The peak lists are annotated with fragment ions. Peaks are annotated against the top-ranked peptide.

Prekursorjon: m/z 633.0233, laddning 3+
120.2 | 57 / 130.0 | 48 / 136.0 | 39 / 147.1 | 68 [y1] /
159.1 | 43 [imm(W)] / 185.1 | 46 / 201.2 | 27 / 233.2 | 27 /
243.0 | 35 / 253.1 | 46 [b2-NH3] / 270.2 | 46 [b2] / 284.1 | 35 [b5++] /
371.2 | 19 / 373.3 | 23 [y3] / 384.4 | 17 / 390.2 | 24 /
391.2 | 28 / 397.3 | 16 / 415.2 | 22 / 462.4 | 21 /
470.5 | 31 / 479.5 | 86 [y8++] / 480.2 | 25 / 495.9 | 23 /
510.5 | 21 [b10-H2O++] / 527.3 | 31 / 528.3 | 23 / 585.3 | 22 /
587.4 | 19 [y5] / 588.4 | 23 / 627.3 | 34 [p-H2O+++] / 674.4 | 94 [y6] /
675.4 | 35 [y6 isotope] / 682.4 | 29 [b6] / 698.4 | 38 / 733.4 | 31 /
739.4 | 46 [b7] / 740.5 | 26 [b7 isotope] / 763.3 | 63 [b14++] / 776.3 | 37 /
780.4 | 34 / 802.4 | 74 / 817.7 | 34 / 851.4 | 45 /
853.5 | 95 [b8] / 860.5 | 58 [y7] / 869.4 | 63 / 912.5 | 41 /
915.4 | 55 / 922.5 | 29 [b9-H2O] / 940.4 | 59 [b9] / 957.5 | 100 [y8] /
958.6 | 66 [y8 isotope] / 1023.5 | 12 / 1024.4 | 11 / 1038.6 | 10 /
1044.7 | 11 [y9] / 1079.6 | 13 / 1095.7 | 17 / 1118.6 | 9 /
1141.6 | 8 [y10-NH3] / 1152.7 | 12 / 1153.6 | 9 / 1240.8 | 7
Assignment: IRPLSDGNSPWSTILIK
Certainty: confident
Monoisotopic mass: 1896.0469 Da
Precursor mass error: +0.6 ppm
Protein: Mitogen-activated protein kinase kinase kinase 21 (MAP3K21, Q5TCX8)
Position in protein: 610-626
Organism: Homo sapiens
Precursor neutral mass: 1896.048 Da
Order not shown by the fragments: I1-R2, P3-S5, T13-I14

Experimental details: Material from Homo sapiens was analysed. The sample: strain: HEK; material: cell lysate; extract: GFP-Trap immunoprecipitation, on-bead trypsin/LysC digest; time: 2 days after transfection. For digestion, trypsin was used. MS instrument: Orbitrap Fusion | fragmentation: HCD. The fragment scans are low resolution (about ±0.5 m/z).